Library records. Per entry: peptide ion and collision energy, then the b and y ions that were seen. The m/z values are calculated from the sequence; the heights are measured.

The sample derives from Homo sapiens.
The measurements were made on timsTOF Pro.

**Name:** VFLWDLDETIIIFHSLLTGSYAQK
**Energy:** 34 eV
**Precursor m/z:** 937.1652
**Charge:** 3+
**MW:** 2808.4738
Product m/z;Relative intensity;Ion
247.144;62;b2
546.307;23;b4
602.820;83;y11^2
661.334;93;b5
867.457;70;y8
896.504;100;y16^2
1018.539;57;y18^2
1067.573;58;y10
1132.594;7;y20^2
1225.634;26;y21^2
END

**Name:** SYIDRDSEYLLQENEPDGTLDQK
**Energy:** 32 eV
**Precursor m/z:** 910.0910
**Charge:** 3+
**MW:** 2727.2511
Product m/z;Relative intensity;Ion
251.103;52;b2
275.171;68;y2
390.198;29;y3
437.219;41;y8^2
503.282;68;y4
565.243;81;b9^2
604.330;73;y5
621.786;29;b10^2
623.283;91;y11^2
635.315;42;b5
661.352;100;y6
678.328;79;b11^2
687.313;78;y12^2
742.357;54;b12^2
743.855;73;y13^2
750.342;38;b6
800.397;68;y14^2
806.878;95;b13^2
837.374;44;b7
863.900;54;b14^2
873.431;60;y8
881.928;47;y15^2
928.421;53;b15^2
966.416;29;b8
1002.474;17;y9
1116.517;36;y10
1242.564;25;b10
1291.580;47;b22^2
1373.618;5;y12
1483.706;24;b12
1486.702;31;y13
END

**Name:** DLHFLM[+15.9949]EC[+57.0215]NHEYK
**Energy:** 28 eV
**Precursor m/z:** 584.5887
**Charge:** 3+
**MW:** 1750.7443
Product m/z;Relative intensity;Ion
310.176;88;y2
366.177;76;b3
439.219;69;y3
513.246;28;b4
576.278;40;y4
626.330;50;b5
690.321;60;y5
693.794;100;y10^2
721.795;23;b11^2
762.324;50;y11^2
773.365;50;b6
803.327;30;b12^2
902.408;29;b7
1062.438;56;b8
END

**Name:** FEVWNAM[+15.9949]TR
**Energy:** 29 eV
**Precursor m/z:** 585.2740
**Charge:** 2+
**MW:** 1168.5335
Product m/z;Relative intensity;Ion
276.167;92;y2
423.202;61;y3
494.239;100;y4
747.346;56;b6
794.361;71;y6
894.381;51;b7
END

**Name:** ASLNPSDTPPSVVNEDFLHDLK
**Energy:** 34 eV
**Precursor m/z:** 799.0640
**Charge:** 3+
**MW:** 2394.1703
Product m/z;Relative intensity;Ion
272.160;32;b3
313.187;23;y5^2
375.224;37;y3
386.203;25;b4
483.256;21;b5
512.283;20;y4
565.777;45;y9^2
570.288;18;b6
615.312;20;y10^2
625.367;30;y5
664.846;32;y11^2
685.315;15;b7
756.888;30;y13^2
772.435;18;y6
786.363;16;b8
805.415;25;y14^2
855.938;30;y15^2
883.416;7;b9
913.452;14;y16^2
956.968;17;y17^2
1005.494;100;y18^2
1016.505;16;y8
1062.516;33;y19^2
1068.498;19;b20^2
1119.058;18;y20^2
1130.548;15;y9
1229.616;7;y10
END

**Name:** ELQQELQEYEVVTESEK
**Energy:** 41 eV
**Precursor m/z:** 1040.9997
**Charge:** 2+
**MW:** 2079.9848
Product m/z;Relative intensity;Ion
363.187;95;y3
371.193;64;b3
492.230;93;y4
499.251;25;b4
593.278;57;y5
628.294;100;b5
692.346;40;y6
741.378;50;b6
791.415;50;y7
869.436;29;b7
920.457;26;y8
998.479;38;b8
1083.521;72;y9
1161.542;35;b9
1212.563;48;y10
1340.622;47;y11
1389.653;32;b11
1453.706;48;y12
1582.748;31;y13
END

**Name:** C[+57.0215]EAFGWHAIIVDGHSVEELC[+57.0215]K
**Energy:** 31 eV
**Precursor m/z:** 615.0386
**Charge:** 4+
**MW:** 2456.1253
Product m/z;Relative intensity;Ion
290.081;71;b2
307.143;100;y2
361.118;34;b3
420.228;39;y3
444.677;25;b7^2
480.195;60;b8^2
501.240;70;y8^2
529.750;44;y9^2
536.737;43;b9^2
549.270;73;y4
565.208;30;b5
587.264;25;y10^2
593.279;42;b10^2
636.798;57;y11^2
678.313;23;y5
693.340;36;y12^2
700.327;53;b12^2
749.882;39;y13^2
751.287;25;b6
777.381;41;y6
785.401;52;y14^2
853.930;50;y15^2
864.413;40;y7
959.383;28;b8
975.481;47;y17^2
1001.472;33;y8
1058.494;49;y9
1173.521;18;y10
1272.589;31;y11
1385.673;12;y12
1498.757;30;y13
END

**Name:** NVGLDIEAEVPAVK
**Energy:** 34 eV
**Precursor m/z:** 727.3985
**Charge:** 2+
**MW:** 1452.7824
Product m/z;Relative intensity;Ion
214.119;34;b2
246.181;6;y2
271.140;24;b3
317.218;11;y3
384.224;26;b4
414.271;100;y4
499.251;17;b5
513.340;31;y5
612.335;8;b6
642.382;17;y6
713.419;34;y7
741.378;6;b7
812.415;8;b8
842.462;37;y8
941.457;7;b9
955.546;17;y9
1040.526;9;b10
1070.573;26;y10
1137.579;6;b11
1183.657;6;y11
1208.616;2;b12
1240.678;12;y12
1307.684;4;b13
END